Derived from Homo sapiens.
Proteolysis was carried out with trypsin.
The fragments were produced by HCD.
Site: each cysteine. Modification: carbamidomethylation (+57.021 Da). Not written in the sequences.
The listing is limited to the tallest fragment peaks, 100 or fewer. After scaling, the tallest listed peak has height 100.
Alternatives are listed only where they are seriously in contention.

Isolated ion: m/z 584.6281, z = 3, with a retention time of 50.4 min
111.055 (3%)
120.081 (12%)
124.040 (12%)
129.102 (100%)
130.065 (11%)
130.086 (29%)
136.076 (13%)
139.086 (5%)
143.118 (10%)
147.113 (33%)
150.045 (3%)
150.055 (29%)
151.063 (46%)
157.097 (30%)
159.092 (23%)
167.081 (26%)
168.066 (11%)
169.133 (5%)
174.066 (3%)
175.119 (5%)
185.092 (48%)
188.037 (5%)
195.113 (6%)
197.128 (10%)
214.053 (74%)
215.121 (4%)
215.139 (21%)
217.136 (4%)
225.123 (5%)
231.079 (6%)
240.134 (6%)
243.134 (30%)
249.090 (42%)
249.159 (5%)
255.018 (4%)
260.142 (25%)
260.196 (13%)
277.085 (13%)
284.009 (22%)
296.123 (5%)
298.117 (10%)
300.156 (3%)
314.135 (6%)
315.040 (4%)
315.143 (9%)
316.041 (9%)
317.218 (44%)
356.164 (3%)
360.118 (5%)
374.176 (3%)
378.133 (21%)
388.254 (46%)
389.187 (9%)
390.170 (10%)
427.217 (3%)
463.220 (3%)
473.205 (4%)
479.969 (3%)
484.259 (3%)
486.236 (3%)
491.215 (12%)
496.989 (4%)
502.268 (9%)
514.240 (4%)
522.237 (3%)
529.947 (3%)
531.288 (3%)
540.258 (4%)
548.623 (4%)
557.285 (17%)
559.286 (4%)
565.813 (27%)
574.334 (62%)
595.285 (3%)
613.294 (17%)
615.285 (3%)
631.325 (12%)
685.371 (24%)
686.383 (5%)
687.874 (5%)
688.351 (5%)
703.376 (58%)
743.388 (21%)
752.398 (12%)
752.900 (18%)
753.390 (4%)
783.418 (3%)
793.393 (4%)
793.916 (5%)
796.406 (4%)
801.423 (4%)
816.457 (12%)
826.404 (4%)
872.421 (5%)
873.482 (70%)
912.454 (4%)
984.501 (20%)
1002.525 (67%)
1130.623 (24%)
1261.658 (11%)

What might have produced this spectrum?
TM[Oxidation]ELMKEGLEWAGLK [99%]

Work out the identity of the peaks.
ion	m/z
y1-H2O	129.10
y1-NH3	130.09
y1	147.11
imm. W	159.09
b2-CH4SO	185.09
internal EL-CO	215.14
internal EL-H2O	225.12
b2-H2O	231.08
internal EL	243.13
b2	249.09
internal MK	260.14
y2	260.20
internal M[Oxidation]E	277.09
internal EGL	300.16
b3-CH4SO	314.14
internal WAG	315.14
y3	317.22
internal ELM-H2O	356.16
b3-H2O	360.12
internal ELM	374.18
b3	378.13
y4	388.25
internal MKE	389.19
internal M[Oxidation]EL	390.17
b4-CH4SO	427.22
a4	463.22
b4-H2O	473.21
internal GLEW	486.24
b4	491.22
internal ELMK	502.27
y10++	565.81
y5	574.33
y6-H2O	685.37
y12++	687.87
y6	703.38
y13-H2O++	743.39
y13++	752.40
y13++ isotope	752.90
y7	816.46
b8-CH4SO	872.42
y8	873.48
y9	1002.53
y10	1130.62
y11	1261.66

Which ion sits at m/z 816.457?
Ion: y7. m/z: 816.457. Corresponds to the last 7 residues (LEWAGLK), charge 1+.